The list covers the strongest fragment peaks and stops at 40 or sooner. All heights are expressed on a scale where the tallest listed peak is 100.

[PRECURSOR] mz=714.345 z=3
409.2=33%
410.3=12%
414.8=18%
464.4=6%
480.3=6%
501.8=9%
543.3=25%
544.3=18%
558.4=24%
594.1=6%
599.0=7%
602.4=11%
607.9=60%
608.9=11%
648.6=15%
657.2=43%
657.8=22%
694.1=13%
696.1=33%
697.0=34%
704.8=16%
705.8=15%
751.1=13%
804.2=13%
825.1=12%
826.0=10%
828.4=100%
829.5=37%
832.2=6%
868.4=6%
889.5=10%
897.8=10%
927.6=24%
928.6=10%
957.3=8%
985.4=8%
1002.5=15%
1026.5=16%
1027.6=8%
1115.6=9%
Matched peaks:
y4 602.4
y6 +PE 828.4
y6^2 414.8
y7 +V 927.6
y7^2 464.4
y8 +V 1026.5
y14^2 804.2
b9 889.5
b10 +I 1002.5
b10^2 501.8
b11 +I 1115.6
b11^2 558.4
b12^2 +V 607.9
b13^2 +V 657.2
b12-H2O^2 599.0
b14-H2O^2 697.0
y6 M+1 829.5
y7 M+1 928.6
y8 M+1 1027.6
Proposed peptide: EAC[Carbamidomethyl]SSPEGAIIVVPEYTYR
ID confidence: fairly high
Other candidates: none close
Elemental formula: C94H145N23O32S
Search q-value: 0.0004
Stretches of unproven order: E1-S5, P6-A9, P14-E15, Y16-R19

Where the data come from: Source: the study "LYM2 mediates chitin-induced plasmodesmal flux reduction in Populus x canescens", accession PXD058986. Biological source: Populus tremula x Populus alba. Sample conditions: strain: INRA 717-1B4; material: leaf; extract: chitin bead affinity pull-down, SDS-PAGE gel slice in-gel tryptic digest. Peptides were generated by digestion with trypsin. What were the spectra measured on? LTQ Orbitrap Velos. Fragment tolerance: 0.5 m/z.